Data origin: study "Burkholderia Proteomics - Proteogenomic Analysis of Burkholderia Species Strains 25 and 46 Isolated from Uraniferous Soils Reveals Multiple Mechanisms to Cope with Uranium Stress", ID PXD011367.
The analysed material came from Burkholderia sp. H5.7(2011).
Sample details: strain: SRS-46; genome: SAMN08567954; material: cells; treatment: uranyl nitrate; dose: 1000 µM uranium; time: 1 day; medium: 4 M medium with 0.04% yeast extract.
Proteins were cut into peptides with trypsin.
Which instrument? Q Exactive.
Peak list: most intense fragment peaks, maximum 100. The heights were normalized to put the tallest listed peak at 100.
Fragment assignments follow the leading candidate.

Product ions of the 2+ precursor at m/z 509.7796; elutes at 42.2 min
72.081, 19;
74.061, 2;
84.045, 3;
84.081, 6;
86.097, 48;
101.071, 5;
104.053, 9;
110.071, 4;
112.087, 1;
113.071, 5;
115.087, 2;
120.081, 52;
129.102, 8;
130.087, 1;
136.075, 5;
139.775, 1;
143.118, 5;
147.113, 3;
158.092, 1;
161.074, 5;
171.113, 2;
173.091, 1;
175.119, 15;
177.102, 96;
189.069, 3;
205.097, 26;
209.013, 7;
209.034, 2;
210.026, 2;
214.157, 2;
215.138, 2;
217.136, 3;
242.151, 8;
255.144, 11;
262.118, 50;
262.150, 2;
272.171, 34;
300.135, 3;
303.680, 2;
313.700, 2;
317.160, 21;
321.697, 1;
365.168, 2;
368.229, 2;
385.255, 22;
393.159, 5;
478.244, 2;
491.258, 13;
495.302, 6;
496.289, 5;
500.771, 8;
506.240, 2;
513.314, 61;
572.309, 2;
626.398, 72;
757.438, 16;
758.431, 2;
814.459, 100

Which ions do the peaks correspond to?
y7: 814.46
a2: 177.10
y5: 626.40
y4: 513.31
imm(F): 120.08
b3: 262.12
imm(L/I): 86.10
y2: 272.17
b2: 205.10
y3: 385.26
y6: 757.44
y1: 175.12
y2-17: 255.14
imm(M): 104.05
internal-IQ: 242.15
p-18^2+: 500.77
y4-18: 495.30
y4-17: 496.29
b4: 393.16
imm(Q): 101.07
internal-GM-28: 161.07
imm(Q-17): 84.05
internal-GM: 189.07
b5: 506.24
y5^2+: 313.70
y3-17: 368.23
internal-IQ-28: 214.16
y1-17: 158.09
imm(R-17): 112.09

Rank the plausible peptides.
GFGMIQIPR
Conf.: probable, 90%
Competing matches: GFGMIQLPR - unlikely, 5%